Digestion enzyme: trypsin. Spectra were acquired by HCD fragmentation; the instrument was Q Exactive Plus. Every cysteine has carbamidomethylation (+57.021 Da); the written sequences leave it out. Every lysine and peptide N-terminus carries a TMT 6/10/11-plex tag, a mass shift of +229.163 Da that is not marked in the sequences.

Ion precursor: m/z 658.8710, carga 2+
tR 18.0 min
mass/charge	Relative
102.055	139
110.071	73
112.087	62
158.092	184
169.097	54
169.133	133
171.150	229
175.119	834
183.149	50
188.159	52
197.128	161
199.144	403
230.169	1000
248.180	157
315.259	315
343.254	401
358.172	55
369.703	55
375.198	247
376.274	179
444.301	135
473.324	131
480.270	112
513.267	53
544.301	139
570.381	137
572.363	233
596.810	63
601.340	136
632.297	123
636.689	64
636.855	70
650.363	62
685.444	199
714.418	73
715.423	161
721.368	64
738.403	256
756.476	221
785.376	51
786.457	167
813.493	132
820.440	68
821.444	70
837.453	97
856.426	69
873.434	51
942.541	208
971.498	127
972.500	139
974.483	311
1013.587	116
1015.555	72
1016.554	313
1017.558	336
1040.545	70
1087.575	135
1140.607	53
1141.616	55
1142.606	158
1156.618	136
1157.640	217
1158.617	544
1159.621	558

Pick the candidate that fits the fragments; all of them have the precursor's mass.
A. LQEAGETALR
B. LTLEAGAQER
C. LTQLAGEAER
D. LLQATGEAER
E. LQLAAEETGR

C (LTQLAGEAER).

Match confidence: 0.99
Fragment annotation:
230.169  tag ion
175.119  y(1)
343.254  b(1)
315.259  a(1)
974.483  y(9)
375.198  y(3)
572.363  b(3)
756.476  b(5)
942.541  b(7)
685.444  b(4)
158.092  y(1)-NH3
1142.606  b(9)
102.055  immonium E
444.301  b(2)
813.493  b(6)
632.297  y(6)
1013.587  b(8)
856.426  y(8)-NH3
112.087  immonium R-NH3
650.363  precursor-NH3++
358.172  y(3)-NH3
873.434  y(8)